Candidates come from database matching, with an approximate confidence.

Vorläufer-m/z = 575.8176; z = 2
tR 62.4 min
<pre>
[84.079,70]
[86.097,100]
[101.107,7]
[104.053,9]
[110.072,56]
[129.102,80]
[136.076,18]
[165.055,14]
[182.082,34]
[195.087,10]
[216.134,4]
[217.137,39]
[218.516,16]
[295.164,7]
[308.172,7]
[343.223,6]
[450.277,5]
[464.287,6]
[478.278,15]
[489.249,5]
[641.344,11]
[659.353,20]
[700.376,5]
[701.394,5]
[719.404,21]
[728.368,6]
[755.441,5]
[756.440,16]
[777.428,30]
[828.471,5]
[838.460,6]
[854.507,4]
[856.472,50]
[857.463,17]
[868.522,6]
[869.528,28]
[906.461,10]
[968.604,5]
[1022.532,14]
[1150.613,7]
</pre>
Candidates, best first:
1) KSYIGLGHIY (confidence 0.99)
PTMs: none | Theoretical neutral mass: 1149.6182 Da | Bonds covered: 7 of 9 | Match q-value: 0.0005 | Protein match: H(+)/Cl(-) exchange transporter 6 (CLCN6, P51797) | Residues: 508-517 | Taxon: Homo sapiens | Precursor neutral mass: 1149.621 Da
Peak annotations:
Imm-L/I	86.097
Imm-H	110.072
b8	856.472
y1	182.082
b7	719.404
y6	659.353
Imm-Y	136.076
y9	1022.532
internal GH	195.087
y2	295.164
a1	101.107
internal LGH	308.172
b8-H2O	838.460
b7-H2O	701.394
y4	489.249
a8	828.471
b2	216.134

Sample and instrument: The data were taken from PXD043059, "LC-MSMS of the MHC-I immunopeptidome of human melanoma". Material from Homo sapiens was analysed. Conditions of this sample: extract: MHC class I immunoprecipitated peptides. No digest: the peptides were measured without adding a protease. The instrument in this experiment was orbitrap.